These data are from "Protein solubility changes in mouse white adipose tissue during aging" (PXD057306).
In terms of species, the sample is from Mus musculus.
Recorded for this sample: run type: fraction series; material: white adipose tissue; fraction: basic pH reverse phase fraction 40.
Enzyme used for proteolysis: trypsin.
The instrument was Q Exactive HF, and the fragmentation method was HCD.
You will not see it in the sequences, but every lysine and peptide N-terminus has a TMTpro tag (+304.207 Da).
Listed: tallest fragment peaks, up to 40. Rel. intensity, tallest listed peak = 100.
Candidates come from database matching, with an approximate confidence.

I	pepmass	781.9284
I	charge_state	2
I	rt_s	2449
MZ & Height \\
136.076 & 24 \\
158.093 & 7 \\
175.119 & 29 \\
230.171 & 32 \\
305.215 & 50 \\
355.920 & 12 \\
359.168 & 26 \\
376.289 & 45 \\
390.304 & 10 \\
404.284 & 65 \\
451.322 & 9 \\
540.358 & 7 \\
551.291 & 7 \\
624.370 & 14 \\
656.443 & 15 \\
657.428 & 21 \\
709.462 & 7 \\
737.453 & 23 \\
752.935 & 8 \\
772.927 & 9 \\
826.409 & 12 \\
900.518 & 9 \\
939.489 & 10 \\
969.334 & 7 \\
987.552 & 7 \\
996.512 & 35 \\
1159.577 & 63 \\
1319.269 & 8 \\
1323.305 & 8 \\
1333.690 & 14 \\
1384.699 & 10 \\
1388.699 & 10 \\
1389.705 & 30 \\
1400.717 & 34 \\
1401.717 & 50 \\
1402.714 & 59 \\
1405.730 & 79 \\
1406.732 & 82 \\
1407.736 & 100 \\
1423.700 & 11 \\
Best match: VYGLYSVTNSR, 99%
Modifications: only the fixed ones
Theoretical neutral mass: 1561.8425 Da
Precursor error: -0.2 ppm
Share of listed intensity explained: 41%
Protein match: Tyrosine-protein phosphatase non-receptor type 6 (Ptpn6, P29351)
Taxon: Mus musculus
Explained peaks: 175.12 [y1 +R] | 826.41 [y7] | 939.49 [y8 +L] | 996.51 [y9 +G] | 1159.58 [y10 +Y] | 404.28 [b1 +V] | 624.37 [b3 +YG] | 737.45 [b4 +L] | 900.52 [b5 +Y] | 987.55 [b6 +S] | 158.09 [y1-NH3] | 359.17 [y3-NH3] | 376.29 [a1] | 709.46 [a4] | 772.93 [precursor-H2O++] | 136.08 [Y immonium] | 305.22 [cleaved tag]